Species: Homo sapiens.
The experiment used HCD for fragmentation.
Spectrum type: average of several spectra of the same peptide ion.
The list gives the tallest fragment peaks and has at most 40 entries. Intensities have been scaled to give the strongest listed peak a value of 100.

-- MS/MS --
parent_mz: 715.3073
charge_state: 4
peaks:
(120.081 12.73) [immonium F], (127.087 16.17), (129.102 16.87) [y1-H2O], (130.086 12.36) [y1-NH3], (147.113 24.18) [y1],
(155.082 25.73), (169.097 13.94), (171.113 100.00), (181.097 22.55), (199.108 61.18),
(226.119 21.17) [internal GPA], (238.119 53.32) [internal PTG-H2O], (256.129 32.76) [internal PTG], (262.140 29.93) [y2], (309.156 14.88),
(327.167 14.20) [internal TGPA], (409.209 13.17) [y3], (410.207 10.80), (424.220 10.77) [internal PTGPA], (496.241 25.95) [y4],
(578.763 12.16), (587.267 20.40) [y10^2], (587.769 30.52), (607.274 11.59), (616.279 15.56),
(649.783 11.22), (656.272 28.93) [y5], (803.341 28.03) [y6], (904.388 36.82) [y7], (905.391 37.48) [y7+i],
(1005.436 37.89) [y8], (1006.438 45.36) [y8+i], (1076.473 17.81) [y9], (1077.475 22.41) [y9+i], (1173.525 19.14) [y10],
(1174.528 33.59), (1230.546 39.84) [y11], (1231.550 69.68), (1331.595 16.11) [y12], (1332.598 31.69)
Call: (ac)-MYC(cam)C(cam)ALRSC(cam)SVPTGPATTFC(cam)SFDK (prob. 0.99)
Molecular formula: C120H184N32O39S5; Monoisotopic mass: 2857.2002 Da; Explained intensity: 56%; Source protein: Keratin-associated protein 3-1 (KRTAP3-1, Q9BYR8); Protein positions: 1-24; Species: Homo sapiens